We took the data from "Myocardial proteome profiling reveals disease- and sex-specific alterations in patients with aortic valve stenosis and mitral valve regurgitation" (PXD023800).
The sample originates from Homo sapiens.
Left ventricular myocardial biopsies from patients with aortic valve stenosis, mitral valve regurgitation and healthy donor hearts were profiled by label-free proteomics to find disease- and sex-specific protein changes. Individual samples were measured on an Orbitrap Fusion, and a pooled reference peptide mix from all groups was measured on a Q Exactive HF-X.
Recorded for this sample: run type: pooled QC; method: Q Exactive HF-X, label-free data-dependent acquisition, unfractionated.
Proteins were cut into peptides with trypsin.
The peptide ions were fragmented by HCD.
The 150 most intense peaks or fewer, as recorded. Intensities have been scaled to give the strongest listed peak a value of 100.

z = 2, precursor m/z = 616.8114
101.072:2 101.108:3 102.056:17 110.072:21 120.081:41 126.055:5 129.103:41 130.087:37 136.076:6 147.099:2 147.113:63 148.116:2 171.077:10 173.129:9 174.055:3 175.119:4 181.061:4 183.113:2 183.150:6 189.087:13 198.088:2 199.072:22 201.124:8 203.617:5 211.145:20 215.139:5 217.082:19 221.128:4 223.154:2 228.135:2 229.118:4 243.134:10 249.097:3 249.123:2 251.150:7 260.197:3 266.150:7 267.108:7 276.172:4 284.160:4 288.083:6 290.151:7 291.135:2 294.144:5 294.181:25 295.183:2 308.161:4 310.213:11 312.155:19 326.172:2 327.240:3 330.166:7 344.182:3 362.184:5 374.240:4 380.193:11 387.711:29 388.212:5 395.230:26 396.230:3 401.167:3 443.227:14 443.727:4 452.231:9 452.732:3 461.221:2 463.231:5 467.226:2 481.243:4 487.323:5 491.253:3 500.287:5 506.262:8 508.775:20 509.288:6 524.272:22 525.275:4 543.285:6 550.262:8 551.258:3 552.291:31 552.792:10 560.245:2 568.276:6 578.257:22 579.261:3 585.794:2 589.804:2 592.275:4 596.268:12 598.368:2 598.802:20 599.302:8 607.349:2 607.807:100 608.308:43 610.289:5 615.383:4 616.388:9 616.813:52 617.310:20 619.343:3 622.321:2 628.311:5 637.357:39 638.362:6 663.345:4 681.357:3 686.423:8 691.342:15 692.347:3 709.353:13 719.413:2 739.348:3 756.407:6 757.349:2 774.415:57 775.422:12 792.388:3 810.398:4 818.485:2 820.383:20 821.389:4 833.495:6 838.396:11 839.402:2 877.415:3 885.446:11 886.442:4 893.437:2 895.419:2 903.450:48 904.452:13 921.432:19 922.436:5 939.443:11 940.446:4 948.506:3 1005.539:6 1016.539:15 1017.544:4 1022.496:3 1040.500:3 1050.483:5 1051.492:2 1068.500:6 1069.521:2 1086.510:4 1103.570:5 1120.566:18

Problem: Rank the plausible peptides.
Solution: ESLEHLETFK, 99%

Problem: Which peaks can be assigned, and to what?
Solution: 101.108 (imm K) | 102.056 (a_1) | 110.072 (imm H) | 120.081 (imm F) | 129.103 (y_1-H2O) | 130.087 (y_1-NH3) | 147.113 (y_1) | 148.116 (y_1 isotope) | 173.129 (SL-CO internal) | 183.113 (SL-H2O internal) | 189.087 (a_2) | 199.072 (b_2-H2O) | 201.124 (SL internal) | 215.139 (LE-CO internal) | 217.082 (b_2) | 221.128 (TF-CO internal) | 223.154 (HL-CO internal) | 243.134 (LE internal) | 249.097 (EH-H2O internal) | 249.123 (TF internal) | 251.150 (HL internal) | 267.108 (EH internal) | 276.172 (y_2-H2O) | 294.181 (y_2) | 295.183 (y_2 isotope) | 312.155 (b_3-H2O) | 326.172 (LET-H2O internal) | 330.166 (b_3) | 344.182 (LET internal) | 362.184 (LEH-H2O internal) | 380.193 (LEH internal) | 387.711 (y_6++) | 388.212 (y_6++ isotope) | 395.230 (y_3) | 396.230 (y_3 isotope) | 443.227 (y_7-H2O++) | 443.727 (y_7-H2O++ isotope) | 452.231 (y_7++) | 452.732 (y_7++ isotope) | 461.221 (b_8-H2O++) | 467.226 (SLEH internal) | 481.243 (HLET internal) | 491.253 (LETF internal) | 506.262 (y_4-H2O) | 508.775 (y_8++) | 524.272 (y_4) | 525.275 (y_4 isotope) | 543.285 (y_9-H2O++) | 552.291 (y_9++) | 552.792 (y_9++ isotope) | 568.276 (a_5) | 578.257 (b_5-H2O) | 579.261 (b_5-H2O isotope) | 596.268 (b_5) | 607.807 (prec-H2O++) | 608.308 (prec-H2O++ isotope) | 616.813 (prec++) | 617.310 (prec++ isotope) | 619.343 (y_5-H2O) | 637.357 (y_5) | 638.362 (y_5 isotope) | 681.357 (a_6) | 691.342 (b_6-H2O) | 692.347 (b_6-H2O isotope) | 709.353 (b_6) | 756.407 (y_6-H2O) | 774.415 (y_6) | 775.422 (y_6 isotope) | 810.398 (a_7) | 820.383 (b_7-H2O) | 821.389 (b_7-H2O isotope) | 838.396 (b_7) | 839.402 (b_7 isotope) | 885.446 (y_7-H2O) | 886.442 (y_7-H2O isotope) | 903.450 (y_7) | 904.452 (y_7 isotope) | 921.432 (b_8-H2O) | 922.436 (b_8-H2O isotope) | 939.443 (b_8) | 940.446 (b_8 isotope) | 1016.539 (y_8) | 1017.544 (y_8 isotope) | 1068.500 (b_9-H2O) | 1086.510 (b_9) | 1103.570 (y_9)

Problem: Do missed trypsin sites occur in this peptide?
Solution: None present.

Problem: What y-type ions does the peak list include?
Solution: y1, y2, y3, y4, y5, y6, y7, y8 and y9.

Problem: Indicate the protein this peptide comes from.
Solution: Myosin-6 (MYH6, P13533), residues 1492 to 1501; it is shared, with other genes numbering 1.

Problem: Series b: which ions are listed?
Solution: b2, b3, b5, b6, b7, b8 and b9.